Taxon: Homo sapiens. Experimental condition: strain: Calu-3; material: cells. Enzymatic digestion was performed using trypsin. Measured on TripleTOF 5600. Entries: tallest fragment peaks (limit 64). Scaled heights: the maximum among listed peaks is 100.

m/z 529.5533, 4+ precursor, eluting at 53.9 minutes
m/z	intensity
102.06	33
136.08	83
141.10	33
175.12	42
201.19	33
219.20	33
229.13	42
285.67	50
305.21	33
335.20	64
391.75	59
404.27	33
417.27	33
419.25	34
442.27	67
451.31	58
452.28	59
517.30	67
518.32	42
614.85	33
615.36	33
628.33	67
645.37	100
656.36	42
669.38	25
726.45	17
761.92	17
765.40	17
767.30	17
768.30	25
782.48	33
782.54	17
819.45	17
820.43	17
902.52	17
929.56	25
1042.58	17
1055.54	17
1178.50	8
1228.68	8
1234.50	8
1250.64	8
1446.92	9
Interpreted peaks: 175.12 y1 +R; 517.30 y5; 645.37 y6 +Q; 442.27 b1 +(+304.21)-H; 285.67 b2^2+ +Q; 335.20 b3^2+ +V; 782.48 b4 +L; 391.75 b4^2+; 929.56 b5 +F; 1228.68 b8 +IAD; 614.85 b8^2+; 229.13 y2-NH3; 628.33 y6-NH3; 1055.54 y10-H2O; 305.21 tag ion
ID: (+304.21)-HQVLFIADEIQTGLAR
Confidence in the match: 99%
Modified residues: an iTRAQ 8-plex tag on the N-terminus
Calculated monoisotopic mass: 2114.1791 Da
Mass error: +2.4 ppm
Share of listed intensity explained: 47%
Protein match: Ornithine aminotransferase, mitochondrial (OAT, P04181)
Position in protein: 256-271
Measured neutral mass: 2114.184 Da
Order not fixed by the main ion series: I6-D8, E9-I10, T12-A15